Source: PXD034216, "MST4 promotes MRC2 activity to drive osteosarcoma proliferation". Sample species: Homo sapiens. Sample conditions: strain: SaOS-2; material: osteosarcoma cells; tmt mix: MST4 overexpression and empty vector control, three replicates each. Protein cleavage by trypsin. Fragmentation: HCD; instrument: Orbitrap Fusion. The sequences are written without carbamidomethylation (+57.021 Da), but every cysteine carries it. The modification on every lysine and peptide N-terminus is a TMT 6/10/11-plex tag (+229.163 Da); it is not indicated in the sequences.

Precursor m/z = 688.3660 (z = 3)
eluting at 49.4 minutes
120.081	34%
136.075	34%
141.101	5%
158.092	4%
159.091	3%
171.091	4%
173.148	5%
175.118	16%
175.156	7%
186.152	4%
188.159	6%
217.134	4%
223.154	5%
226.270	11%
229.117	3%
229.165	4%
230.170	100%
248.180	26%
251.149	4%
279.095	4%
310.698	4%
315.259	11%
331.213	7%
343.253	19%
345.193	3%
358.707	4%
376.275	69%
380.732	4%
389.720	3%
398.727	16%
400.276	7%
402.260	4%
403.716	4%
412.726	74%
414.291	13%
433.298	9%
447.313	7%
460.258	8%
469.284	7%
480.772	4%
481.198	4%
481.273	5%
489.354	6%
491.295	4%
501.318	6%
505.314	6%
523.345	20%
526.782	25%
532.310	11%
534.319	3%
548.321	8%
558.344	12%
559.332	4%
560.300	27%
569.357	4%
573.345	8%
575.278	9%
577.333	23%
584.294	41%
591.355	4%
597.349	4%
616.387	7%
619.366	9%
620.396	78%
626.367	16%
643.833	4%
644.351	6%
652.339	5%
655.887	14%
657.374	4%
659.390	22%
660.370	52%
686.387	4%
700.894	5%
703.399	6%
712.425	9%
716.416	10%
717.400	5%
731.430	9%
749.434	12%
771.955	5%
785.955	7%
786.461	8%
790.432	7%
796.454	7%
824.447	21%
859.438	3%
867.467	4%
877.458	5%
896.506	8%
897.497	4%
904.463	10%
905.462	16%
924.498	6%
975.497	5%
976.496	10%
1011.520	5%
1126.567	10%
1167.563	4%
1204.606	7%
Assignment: IGTGEHIDDFEPFK (0.99)
Modifications: only the fixed ones | Chemical formula: C89[13C]8H145N19[15N]2O28 | Backbone bonds with an ion: 12 of 13 | Taxon: Homo sapiens | Peptide ends: one end was not made by the enzyme
Ion assignments: 120.081 = F immonium | 230.170 = intact tag | 310.698 = y3++ | 315.259 = a1 | 343.253 = b1 | 376.275 = y1 | 400.276 = b2 | 403.716 = b6-H2O++ | 412.726 = b6++ | 460.258 = b7-H2O++ | 501.318 = b3 | 523.345 = y2 | 526.782 = b8++ | 558.344 = b4 | 584.294 = b9++ | 620.396 = y3 | 731.430 = y4-H2O | 749.434 = y4 | 796.454 = a6 | 824.447 = b6 | 896.506 = y5 | 1011.520 = y6 | 1126.567 = y7 | 1167.563 = b9